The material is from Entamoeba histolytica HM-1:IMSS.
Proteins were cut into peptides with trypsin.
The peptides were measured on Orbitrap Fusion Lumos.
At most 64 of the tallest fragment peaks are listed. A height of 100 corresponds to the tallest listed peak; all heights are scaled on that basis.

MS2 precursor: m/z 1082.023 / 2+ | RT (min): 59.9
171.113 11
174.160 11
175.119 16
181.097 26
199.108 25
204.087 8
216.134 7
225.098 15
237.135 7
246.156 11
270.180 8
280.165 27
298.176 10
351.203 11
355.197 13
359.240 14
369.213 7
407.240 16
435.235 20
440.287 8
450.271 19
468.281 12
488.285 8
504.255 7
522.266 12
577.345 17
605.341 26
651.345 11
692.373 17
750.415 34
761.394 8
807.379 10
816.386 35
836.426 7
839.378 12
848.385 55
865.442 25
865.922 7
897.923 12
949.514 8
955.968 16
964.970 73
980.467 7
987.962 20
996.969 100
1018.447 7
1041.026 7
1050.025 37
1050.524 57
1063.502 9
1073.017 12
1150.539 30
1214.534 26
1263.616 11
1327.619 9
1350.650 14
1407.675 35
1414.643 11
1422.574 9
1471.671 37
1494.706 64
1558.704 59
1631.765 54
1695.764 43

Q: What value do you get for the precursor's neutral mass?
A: M = (m/z − 1.00728) × 2 = 2162.031 Da.

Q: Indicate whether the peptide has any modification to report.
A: Yes. Modification entry: oxidation on M12.

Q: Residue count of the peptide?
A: 20 residues.

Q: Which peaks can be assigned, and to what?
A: 175.119 (y1); 246.156 (y2); 359.240 (y3); 488.285 (y4); 651.345 (y5); 750.415 (y6); 865.442 (y7); 980.467 (y8); 1214.534 (y10); 1327.619 (y11); 1414.643 (y12); 1471.671 (y13); 1558.704 (y14); 1695.764 (y15); 848.385 (y15++); 897.923 (y16++); 996.969 (y18++); 171.113 (b2); 369.213 (b4); 468.281 (b5); 605.341 (b6); 692.373 (b7); 836.426 (b9); 949.514 (b10); 1063.502 (y9-CH4SO); 1150.539 (y10-CH4SO); 1263.616 (y11-CH4SO); 1350.650 (y12-CH4SO); 1407.675 (y13-CH4SO); 1494.706 (y14-CH4SO); 1631.765 (y15-CH4SO); 816.386 (y15-CH4SO++); 839.378 (y15-H2O++); 865.922 (y16-CH4SO++); 964.970 (y18-CH4SO++); 987.962 (y18-H2O++); 351.203 (b4-H2O); 450.271 (b5-H2O); 440.287 (a5); 577.345 (a6); 1050.025 (parent-CH4SO++); 1073.017 (parent-H2O++); 181.097 (int PT-H2O); 199.108 (int PT); 225.098 (int HS); 237.135 (int VH); 280.165 (int PTV-H2O); 298.176 (int PTV); 435.235 (int PTVH); 522.266 (int PTVHS); 1050.524 (parent-CH4SO++ M+1)

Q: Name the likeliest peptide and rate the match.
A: GIPTVHSGSISM(ox)DDVYEIAR (high)

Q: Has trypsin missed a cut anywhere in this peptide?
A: None present.

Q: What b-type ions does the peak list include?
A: b2, b4, b5, b6, b7, b9 and b10.

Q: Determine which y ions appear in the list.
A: y1, y2, y3, y4, y5, y6, y7, y8, y10, y11, y12, y13, y14, y15, y16 and y18.